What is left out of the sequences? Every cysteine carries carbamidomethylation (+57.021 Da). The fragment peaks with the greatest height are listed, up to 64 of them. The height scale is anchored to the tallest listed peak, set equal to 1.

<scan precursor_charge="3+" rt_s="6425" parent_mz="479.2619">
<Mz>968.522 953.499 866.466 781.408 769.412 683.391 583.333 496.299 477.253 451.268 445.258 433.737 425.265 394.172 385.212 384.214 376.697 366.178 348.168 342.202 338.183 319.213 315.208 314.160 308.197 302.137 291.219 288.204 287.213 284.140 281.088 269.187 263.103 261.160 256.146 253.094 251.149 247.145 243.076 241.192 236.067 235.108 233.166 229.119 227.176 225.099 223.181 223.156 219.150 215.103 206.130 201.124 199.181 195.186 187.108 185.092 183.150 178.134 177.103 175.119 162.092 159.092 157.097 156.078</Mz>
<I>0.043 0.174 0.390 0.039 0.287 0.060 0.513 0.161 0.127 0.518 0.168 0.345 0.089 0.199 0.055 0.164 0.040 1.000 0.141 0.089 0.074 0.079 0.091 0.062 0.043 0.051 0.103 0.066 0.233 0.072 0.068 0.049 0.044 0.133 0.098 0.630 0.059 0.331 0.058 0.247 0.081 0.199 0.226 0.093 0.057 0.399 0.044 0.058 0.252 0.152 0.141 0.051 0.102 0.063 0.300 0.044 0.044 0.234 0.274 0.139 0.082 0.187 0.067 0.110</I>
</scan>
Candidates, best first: {"(ac)-LLDVSPWSAHLR": "very likely"}
Mods: acetylation on the N-terminus; Molecular formula: C66H102N18O18; Calculated mass: 1434.7619 Da; Intensity explained: 29%; Cleavages seen: 10 of 11; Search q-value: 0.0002; Protein match: DnaJ-20 (101737435, H6VTR0); Protein positions: 176-187; Organism: Bombyx mori; Residues whose order the peaks leave open: L1-L2
Fragment annotation:
159.09: immonium W
175.12: y1+
241.19: a2+
269.19: b2+
288.20: y2+
302.14: int DVS
376.70: y6-NH3++
384.21: b3+
385.21: y6++
425.27: y3+
433.74: y7++
477.25: y8++
496.30: y4+
583.33: y5+
769.41: y6+
866.47: y7+
953.50: y8+

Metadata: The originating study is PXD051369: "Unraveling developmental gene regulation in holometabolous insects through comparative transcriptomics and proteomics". Biological source: Bombyx mori. Recorded for this sample: material: whole animal; time: pupa, day 3 post-pupation; stage: pupa. Proteins were proteolysed with trypsin. MS/MS on Orbitrap Exploris 480, fragmentation by HCD.